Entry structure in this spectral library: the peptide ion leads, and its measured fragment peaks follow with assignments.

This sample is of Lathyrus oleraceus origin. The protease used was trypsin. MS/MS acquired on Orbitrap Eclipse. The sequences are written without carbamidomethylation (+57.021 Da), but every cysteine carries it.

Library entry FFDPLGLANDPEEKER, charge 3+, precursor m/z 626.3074
{103.054, 3}, {120.080, 100} [immonium F], {129.102, 4}, {136.075, 6}
{143.117, 5}, {175.119, 10} [y1], {183.149, 15} [PL-CO internal], {185.092, 6} [DP-CO internal]
{199.180, 11}, {211.143, 6} [PL internal], {213.087, 6} [DP internal], {227.175, 6}
{267.149, 51} [a2], {268.163, 11} [PLG internal], {295.144, 11} [b2], {304.160, 3} [y2]
{308.161, 3}, {326.171, 4} [DPL internal], {353.254, 6}, {381.250, 5} [PLGL internal]
{383.193, 13} [DPLG internal], {394.201, 16} [y6^2], {410.172, 11} [b3], {432.256, 5} [y3]
{452.286, 3} [PLGLA internal], {471.221, 3}, {489.921, 4} [y13^3], {490.253, 5} [y13^3 iso1]
{496.276, 7}, {544.256, 6} [y9^2], {561.299, 6} [y4], {567.314, 6}
{600.795, 3} [y10^2], {617.864, 10}, {629.308, 18} [y11^2], {642.393, 8}
{681.358, 8}, {685.851, 8} [y12^2], {686.350, 10} [y12^2 iso1], {690.343, 4} [y5]
{725.865, 4} [y13-NH3^2], {734.375, 32} [y13^2], {734.877, 47} [y13^2 iso1], {758.411, 3}
{770.370, 4} [y6-NH3], {783.381, 3} [y14-NH3^2], {787.394, 66} [y6], {791.889, 10} [y14^2]
{792.389, 17} [y14^2 iso1], {810.483, 16}, {846.441, 3}, {865.923, 4}
{897.513, 11}, {902.422, 8} [y7], {999.438, 3} [y8-NH3], {1010.524, 3}
{1016.463, 18} [y8], {1026.558, 13}, {1070.467, 4} [y9-NH3], {1087.499, 26} [y9]
{1200.588, 5} [y10], {1240.596, 3}, {1257.604, 19} [y11], {1370.682, 4} [y12]
Conf.: 99%

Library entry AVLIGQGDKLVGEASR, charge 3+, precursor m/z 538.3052
{120.080, 16}, {129.101, 36}, {130.085, 4}, {136.074, 5}
{143.117, 37} [a2], {147.112, 6}, {171.112, 16} [b2], {174.054, 4}
{175.118, 9} [y1], {186.087, 4} [GQ internal], {199.179, 19} [LI-CO internal], {201.122, 5}
{207.112, 13}, {212.102, 4}, {215.138, 15}, {226.154, 10}
{227.175, 4} [LI internal], {235.107, 11}, {239.174, 4}, {243.133, 11}
{283.140, 4}, {284.196, 15} [b3], {288.203, 7}, {333.187, 7} [y3]
{516.276, 7} [y10^2], {519.252, 33} [y5], {571.305, 6} [y11-H2O^2], {571.797, 6} [y11-NH3^2]
{580.310, 7} [y11^2], {591.302, 7}, {598.326, 4}, {599.315, 6}
{600.307, 5} [y6-H2O], {608.818, 100} [y12^2], {618.321, 25} [y6], {620.331, 4}
{620.834, 15}, {635.301, 4}, {635.797, 5}, {643.341, 13}
{665.360, 60} [y13^2], {676.355, 8}, {680.361, 8}, {720.383, 5}
{721.902, 66} [y14^2], {731.405, 18} [y7], {740.872, 5}, {741.376, 6}
{749.879, 6}, {773.387, 5}, {793.442, 5}, {849.414, 12}
{859.501, 9} [y8], {892.421, 5}, {901.428, 8}, {902.430, 14}
{948.501, 8}, {962.493, 4}, {974.520, 4} [y9], {1013.468, 5}
{1014.509, 8}, {1015.514, 10}, {1031.549, 14} [y10], {1216.628, 9} [y12]
Conf.: 99%

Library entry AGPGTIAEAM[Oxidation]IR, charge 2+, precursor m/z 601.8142
{86.096, 2} [immonium L/I], {115.086, 2}, {127.086, 5} [GP-CO internal], {155.081, 10} [GP internal]
{169.134, 2}, {172.108, 3}, {175.119, 6} [y1], {187.144, 3}
{197.129, 3}, {212.103, 6} [GPG internal], {238.119, 17} [PGT-H2O internal], {255.145, 5} [a4]
{256.130, 14} [PGT internal], {283.141, 6} [b4], {288.204, 3} [y2], {295.141, 8}
{313.151, 4} [GPGT internal], {323.208, 6}, {338.183, 3}, {341.219, 7}
{351.203, 7}, {366.178, 19} [b5-H2O], {369.214, 4} [PGTI internal], {384.188, 6} [b5]
{398.241, 2}, {408.225, 4}, {422.241, 3}, {434.241, 4}
{440.251, 2} [PGTIA internal], {442.278, 7} [y4-CH4SO], {451.267, 6}, {451.743, 5} [y8-H2O^2]
{469.278, 4} [a6], {479.262, 14} [b6-H2O], {480.253, 4} [y9-H2O^2], {496.781, 8}
{497.273, 3} [b6], {505.786, 8} [y10-CH4SO^2], {506.277, 18} [y4], {528.780, 35} [y10-H2O^2]
{537.786, 40} [y10^2], {548.285, 3}, {550.300, 3} [b7-H2O], {551.805, 3}
{557.291, 11} [y11-H2O^2], {560.810, 4}, {566.296, 6} [y11^2], {571.321, 11} [y5-CH4SO]
{583.805, 9}, {592.812, 14} [precursor-H2O^2], {615.334, 2}, {635.319, 30} [y5]
{642.358, 43} [y6-CH4SO], {706.356, 100} [y6], {755.442, 27} [y7-CH4SO], {819.439, 48} [y7]
{856.489, 13} [y8-CH4SO], {895.499, 3}, {913.510, 14} [y9-CH4SO], {920.487, 21} [y8]
{959.498, 6} [y9-H2O], {977.508, 23} [y9], {1014.512, 3}, {1071.533, 3}
Conf.: 99%